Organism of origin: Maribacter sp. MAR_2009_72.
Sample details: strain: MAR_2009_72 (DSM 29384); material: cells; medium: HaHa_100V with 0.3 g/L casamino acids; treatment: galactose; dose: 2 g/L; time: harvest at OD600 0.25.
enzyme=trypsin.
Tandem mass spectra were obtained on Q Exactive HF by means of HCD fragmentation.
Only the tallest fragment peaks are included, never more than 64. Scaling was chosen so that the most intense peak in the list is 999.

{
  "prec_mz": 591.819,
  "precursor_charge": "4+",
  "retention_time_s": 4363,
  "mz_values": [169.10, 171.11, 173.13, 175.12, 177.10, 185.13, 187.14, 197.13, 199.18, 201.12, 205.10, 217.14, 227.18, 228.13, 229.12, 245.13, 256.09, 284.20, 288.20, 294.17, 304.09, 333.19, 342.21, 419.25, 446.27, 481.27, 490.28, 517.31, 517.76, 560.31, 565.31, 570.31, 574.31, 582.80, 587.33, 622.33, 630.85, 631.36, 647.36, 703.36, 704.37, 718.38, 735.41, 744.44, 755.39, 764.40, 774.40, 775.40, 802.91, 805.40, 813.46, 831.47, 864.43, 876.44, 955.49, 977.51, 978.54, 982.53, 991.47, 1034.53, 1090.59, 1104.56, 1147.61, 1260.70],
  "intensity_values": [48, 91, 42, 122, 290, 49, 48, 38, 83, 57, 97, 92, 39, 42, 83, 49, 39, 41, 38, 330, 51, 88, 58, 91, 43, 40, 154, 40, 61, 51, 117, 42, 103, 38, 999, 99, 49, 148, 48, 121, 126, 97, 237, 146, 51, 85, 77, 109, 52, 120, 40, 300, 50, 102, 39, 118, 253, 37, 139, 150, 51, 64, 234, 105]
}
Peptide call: GITNLHVPSDIIIDASMPAMIR [99%]
Mods: none; Elemental formula: C103H174N28O31S2; Theoretical neutral mass: 2363.2341 Da; Share of listed intensity explained: 60%; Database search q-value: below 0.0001; Neutral mass: 2363.247 Da; Stretches of unproven order: G1-I2, T3-V7, P8-D10
Peak annotations:
- int. PA, 169.10
- b(2)+, 171.11
- y(1)+, 175.12
- int. VP, 197.13
- int. II-CO, 199.18
- int. DI-CO, 201.12
- int. MI-CO, 217.14
- int. II, 227.18
- int. NL, 228.13
- int. DI, 229.12
- int. MI, 245.13
- y(2)+, 288.20
- y(5)++, 294.17
- int. DII, 342.21
- y(3)+, 419.25
- b(5)-H2O+, 481.27
- y(4)+, 490.28
- b(10)++, 517.76
- b(11)-H2O++, 565.31
- y(5)-NH3+, 570.31
- b(11)++, 574.31
- y(5)+, 587.33
- b(12)-NH3++, 622.33
- b(12)++, 630.85
- y(6)+, 718.38
- b(7)+, 735.41
- y(7)+, 805.40
- y(8)+, 876.44
- y(9)+, 991.47
- b(10)+, 1034.53
- y(10)+, 1104.56
- b(11)+, 1147.61
- b(12)+, 1260.70